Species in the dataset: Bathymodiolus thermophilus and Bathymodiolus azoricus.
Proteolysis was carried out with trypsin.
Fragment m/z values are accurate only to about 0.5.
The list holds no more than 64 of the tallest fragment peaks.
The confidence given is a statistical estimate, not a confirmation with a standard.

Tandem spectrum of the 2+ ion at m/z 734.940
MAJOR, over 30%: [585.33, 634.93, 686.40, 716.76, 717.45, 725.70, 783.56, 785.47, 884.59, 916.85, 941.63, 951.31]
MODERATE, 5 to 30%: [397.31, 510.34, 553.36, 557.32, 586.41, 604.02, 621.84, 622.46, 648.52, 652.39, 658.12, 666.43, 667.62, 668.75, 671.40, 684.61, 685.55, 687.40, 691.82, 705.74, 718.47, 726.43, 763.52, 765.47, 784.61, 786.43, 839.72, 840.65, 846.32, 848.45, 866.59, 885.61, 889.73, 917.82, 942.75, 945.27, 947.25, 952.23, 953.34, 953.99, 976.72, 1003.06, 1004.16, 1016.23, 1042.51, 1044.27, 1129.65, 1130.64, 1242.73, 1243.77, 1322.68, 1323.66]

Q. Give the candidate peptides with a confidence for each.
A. LIISTGVVTPNNIK
Probability correct: 0.99

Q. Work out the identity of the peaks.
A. 510.34 b5-H2O; 557.32 a6; 585.33 y5; 586.41 y5 M+1; 621.84 y12^2+; 666.43 b7-H2O; 684.61 b7; 685.55 b7 M+1; 686.40 y6; 687.40 y6 M+1; 725.70 precursor-H2O^2+; 765.47 b8-H2O; 783.56 b8; 784.61 b8 M+1; 785.47 y7; 786.43 y7 M+1; 866.59 b9-H2O; 884.59 y8; 885.61 y8 M+1; 941.63 y9; 942.75 y9 M+1; 1042.51 y10; 1129.65 y11; 1130.64 y11 M+1; 1242.73 y12; 1322.68 b13

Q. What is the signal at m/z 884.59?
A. The peak at m/z 884.59 is y8: the last 8 residues (VVTPNNIK), charge 1+.

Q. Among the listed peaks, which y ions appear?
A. y5, y6, y7, y8, y9, y10, y11 and y12.